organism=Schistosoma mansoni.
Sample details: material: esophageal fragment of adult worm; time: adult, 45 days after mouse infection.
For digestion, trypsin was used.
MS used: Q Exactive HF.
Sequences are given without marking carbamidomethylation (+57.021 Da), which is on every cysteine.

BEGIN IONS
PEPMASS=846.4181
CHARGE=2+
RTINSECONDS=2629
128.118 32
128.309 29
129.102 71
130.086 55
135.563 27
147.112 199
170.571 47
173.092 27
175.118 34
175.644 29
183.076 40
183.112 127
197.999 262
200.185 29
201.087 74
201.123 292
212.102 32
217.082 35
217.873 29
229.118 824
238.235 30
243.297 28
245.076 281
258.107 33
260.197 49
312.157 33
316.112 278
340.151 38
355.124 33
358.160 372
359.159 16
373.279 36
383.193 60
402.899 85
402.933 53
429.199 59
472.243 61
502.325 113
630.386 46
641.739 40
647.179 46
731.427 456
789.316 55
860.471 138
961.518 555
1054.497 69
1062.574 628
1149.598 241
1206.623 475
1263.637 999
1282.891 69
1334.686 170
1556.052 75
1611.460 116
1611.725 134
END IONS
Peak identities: 129.102 (y1-H2O), 130.086 (y1-NH3), 147.112 (y1), 173.092 (int EA-CO), 183.076 (int EA-H2O), 201.087 (int EA), 201.123 (a2), 217.082 (int DE-CO), 229.118 (b2), 245.076 (int DE), 258.107 (int QE), 260.197 (y2), 316.112 (int DEA), 340.151 (b3-H2O), 358.160 (b3), 359.159 (int Q[Deamidated]TQ), 373.279 (y3), 429.199 (b4), 472.243 (int TQEL), 502.325 (y4), 630.386 (y5), 731.427 (y6), 860.471 (y7), 961.518 (y8), 1062.574 (y9), 1149.598 (y10), 1206.623 (y11), 1263.637 (y12), 1334.686 (y13)
Sequence: LDEAGGSTTQ[Deamidated]TQELLK
Certainty: high, 99%
Formula: C70H118N18O30
Precursor error: -2.6 ppm
Matched intensity: 81%
Bonds covered: 14 of 15
Order not shown by the fragments: L1-D2